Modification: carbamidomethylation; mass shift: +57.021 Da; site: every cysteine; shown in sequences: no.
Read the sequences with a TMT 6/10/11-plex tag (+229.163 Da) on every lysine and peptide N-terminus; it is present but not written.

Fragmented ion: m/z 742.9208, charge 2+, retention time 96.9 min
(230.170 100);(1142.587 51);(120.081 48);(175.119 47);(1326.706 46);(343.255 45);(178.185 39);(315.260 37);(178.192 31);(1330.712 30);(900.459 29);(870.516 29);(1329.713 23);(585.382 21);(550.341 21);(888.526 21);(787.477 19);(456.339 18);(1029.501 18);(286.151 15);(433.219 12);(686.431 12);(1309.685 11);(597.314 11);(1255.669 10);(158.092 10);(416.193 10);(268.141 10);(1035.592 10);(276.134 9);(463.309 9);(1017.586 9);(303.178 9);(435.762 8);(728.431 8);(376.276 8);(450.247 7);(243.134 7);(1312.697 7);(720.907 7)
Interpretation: ILETTTFFQR, firm, 99%
Mass error: +2.2 ppm | Intensity explained: 68% | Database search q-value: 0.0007 | Species: Homo sapiens | Residues the ladder does not order: none
Annotation: 175.119 -> y1; 303.178 -> y2; 450.247 -> y3; 597.314 -> y4; 900.459 -> y7; 1029.501 -> y8; 1142.587 -> y9; 343.255 -> b1; 456.339 -> b2; 585.382 -> b3; 686.431 -> b4; 787.477 -> b5; 888.526 -> b6; 1035.592 -> b7; 158.092 -> y1-NH3; 286.151 -> y2-NH3; 433.219 -> y3-NH3; 870.516 -> b6-H2O; 1017.586 -> b7-H2O; 315.260 -> a1; 243.134 -> internal-LE; 276.134 -> internal-FQ; 120.081 -> Imm-F; 230.170 -> tag ion

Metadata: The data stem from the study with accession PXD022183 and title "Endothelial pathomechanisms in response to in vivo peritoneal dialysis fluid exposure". Sample organism: Homo sapiens. The digesting enzyme was trypsin. Measured on Q Exactive (HCD).